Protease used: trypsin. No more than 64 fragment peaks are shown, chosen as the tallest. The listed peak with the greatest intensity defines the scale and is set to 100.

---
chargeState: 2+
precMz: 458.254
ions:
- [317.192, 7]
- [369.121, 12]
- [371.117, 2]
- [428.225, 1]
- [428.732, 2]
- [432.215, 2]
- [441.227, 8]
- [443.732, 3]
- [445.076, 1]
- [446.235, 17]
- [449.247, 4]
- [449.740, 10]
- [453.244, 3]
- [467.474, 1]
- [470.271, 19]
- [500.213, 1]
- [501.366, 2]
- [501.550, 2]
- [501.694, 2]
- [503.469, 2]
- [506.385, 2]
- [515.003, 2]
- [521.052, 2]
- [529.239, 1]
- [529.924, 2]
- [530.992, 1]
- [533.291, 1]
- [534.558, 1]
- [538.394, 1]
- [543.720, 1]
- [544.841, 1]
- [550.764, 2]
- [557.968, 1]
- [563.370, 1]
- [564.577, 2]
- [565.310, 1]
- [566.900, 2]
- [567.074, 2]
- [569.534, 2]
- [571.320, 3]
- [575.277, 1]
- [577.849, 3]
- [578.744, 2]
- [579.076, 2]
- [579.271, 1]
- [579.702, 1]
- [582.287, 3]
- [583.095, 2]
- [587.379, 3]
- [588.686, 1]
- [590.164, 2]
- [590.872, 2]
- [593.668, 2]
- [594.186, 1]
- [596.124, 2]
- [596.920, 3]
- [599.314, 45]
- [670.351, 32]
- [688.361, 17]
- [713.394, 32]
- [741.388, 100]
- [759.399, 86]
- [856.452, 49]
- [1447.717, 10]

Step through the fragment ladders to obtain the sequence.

For precursor m/z 458.254 and charge 2+: neutral mass 914.493 Da.

y ions in order from the C-terminus, measured from water plus a proton (19.018):
y? 317.192: +298.174 = a gap, not read here
y? 446.235: +129.043 = E
y? 575.277: +129.042 = E
y? 688.361: +113.084 = L/I
y? 759.399: +71.038 = A
From the last y ion to the whole peptide (MH+): 156.10 = R

b series, read from the N-terminus, starting from a proton (1.007):
b? 470.271: +469.264 = a gap, not read here
b? 599.314: +129.043 = E
b? 670.351: +71.037 = A
b? 741.388: +71.037 = A
From the last b ion up to MH+ less water: 156.10 = R

Match: RAIEEAAR, calculated mass 914.493 Da. Telling L from I takes more than these masses.

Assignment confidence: 99%
Labelled peaks:
317.192	y3
446.235	y4
575.277	y5
688.361	y6
759.399	y7
470.271	b4
599.314	b5
670.351	b6
741.388	b7
428.225	y4-H2O
453.244	b4-NH3
582.287	b5-NH3
571.320	a5
713.394	a7
449.247	prec-H2O^2+
449.740	prec-NH3^2+